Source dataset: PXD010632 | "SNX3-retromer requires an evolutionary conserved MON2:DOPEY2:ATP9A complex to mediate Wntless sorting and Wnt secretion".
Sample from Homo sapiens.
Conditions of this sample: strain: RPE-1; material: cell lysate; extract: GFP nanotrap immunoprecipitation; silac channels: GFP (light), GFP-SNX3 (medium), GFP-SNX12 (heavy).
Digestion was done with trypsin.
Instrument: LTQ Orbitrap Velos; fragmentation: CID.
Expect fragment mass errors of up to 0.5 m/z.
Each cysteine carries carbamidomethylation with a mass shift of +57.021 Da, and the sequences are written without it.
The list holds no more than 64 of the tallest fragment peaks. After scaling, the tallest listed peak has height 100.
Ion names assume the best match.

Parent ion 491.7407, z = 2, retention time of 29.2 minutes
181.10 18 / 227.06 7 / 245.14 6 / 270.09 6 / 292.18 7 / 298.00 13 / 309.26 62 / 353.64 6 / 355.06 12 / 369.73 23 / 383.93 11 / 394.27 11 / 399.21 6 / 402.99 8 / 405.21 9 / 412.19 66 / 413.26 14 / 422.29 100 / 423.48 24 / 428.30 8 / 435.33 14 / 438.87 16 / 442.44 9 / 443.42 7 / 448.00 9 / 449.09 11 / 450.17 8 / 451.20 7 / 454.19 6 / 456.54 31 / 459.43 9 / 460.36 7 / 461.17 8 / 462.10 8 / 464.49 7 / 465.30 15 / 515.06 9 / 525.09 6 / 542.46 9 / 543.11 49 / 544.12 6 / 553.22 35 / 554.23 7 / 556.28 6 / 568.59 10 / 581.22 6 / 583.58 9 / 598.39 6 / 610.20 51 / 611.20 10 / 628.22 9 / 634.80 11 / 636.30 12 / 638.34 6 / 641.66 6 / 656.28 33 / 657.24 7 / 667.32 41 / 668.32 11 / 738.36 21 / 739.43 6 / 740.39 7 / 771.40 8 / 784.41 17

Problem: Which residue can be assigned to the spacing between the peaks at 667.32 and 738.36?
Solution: The spacing of 71.04 matches alanine (A), whose residue mass is 71.04.

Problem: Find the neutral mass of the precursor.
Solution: 981.467 Da, the result of (m/z minus 1.00728) times 2.

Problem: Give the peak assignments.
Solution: 181.10 -> y1; 309.26 -> y2; 422.29 -> y3; 553.22 -> y4; 610.20 -> y5; 667.32 -> y6; 738.36 -> y7; 369.73 -> y7 2+; 245.14 -> b2; 292.18 -> y2-NH3; 405.21 -> y3-NH3; 227.06 -> b2-H2O; 298.00 -> b3-H2O; 355.06 -> b4-H2O; 412.19 -> b5-H2O; 543.11 -> b6-H2O; 656.28 -> b7-H2O; 413.26 -> b5-H2O M+1; 423.48 -> y3 M+1; 544.12 -> b6-H2O M+1; 554.23 -> y4 M+1; 611.20 -> y5 M+1; 657.24 -> b7-H2O M+1; 668.32 -> y6 M+1; 739.43 -> y7 M+1

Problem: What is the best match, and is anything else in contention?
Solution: {"EDAGGMIQR(+6)": "confident"}

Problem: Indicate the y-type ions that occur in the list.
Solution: y1, y2, y3, y4, y5, y6 and y7.

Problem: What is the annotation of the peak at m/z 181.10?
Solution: The peak at m/z 181.10 is the ion y1, which here means the last residue (R), charge 1+.

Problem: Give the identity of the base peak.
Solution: The m/z 422.29 peak is y3, meaning the last 3 residues (IQR), charge 1+.